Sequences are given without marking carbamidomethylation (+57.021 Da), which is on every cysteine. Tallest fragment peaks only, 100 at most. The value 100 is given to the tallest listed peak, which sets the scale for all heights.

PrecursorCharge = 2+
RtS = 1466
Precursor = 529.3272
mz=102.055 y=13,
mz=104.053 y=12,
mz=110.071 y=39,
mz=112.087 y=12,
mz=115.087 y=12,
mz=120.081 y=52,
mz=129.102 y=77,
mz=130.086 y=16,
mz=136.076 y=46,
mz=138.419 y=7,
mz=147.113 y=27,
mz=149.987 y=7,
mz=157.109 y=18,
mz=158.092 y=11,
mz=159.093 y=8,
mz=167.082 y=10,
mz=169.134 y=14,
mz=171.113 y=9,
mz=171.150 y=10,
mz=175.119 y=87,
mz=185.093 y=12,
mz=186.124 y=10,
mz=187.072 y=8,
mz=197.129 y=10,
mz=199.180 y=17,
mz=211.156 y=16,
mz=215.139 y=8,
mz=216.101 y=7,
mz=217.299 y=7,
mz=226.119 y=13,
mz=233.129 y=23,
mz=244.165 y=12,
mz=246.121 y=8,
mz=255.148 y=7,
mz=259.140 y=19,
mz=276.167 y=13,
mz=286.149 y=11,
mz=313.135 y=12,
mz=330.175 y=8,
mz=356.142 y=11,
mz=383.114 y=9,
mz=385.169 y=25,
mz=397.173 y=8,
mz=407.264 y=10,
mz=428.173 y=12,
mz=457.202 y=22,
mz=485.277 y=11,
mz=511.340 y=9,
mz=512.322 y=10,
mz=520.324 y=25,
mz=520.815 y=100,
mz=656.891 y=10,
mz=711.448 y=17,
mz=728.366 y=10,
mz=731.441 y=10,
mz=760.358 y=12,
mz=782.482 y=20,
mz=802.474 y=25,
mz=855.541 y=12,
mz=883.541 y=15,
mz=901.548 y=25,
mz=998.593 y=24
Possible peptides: {"RVAAISLATR": "99%"}
PTMs: none; Bonds covered: 7 of 9; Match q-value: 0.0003; Taxon: Homo sapiens; Neutral mass: 1056.640 Da; Order taken from the database: A4-I5, S6-L7
Annotation: immonium R-NH3 = 112.09, y1-H2O = 157.11, y1-NH3 = 158.09, y1 = 175.12, y2-NH3 = 259.14, y2 = 276.17, y3-NH3 = 330.18, b5 = 511.34, precursor-H2O++ = 520.32, precursor-NH3++ = 520.82, b7 = 711.45, y7 = 731.44, b8 = 782.48, y8 = 802.47, a9 = 855.54, b9 = 883.54, y9 = 901.55

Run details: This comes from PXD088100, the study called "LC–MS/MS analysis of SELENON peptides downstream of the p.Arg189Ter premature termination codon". The sample under study is from Homo sapiens. Sample details: strain: HEK293; material: cultured cells; genotype: expressing wild-type SELENON (FLAG-tagged); treatment: sodium selenite; dose: 1 µM; extract: whole-cell lysate, gel-separated. Enzymatic digestion was performed using trypsin. Setup: Q Exactive, HCD.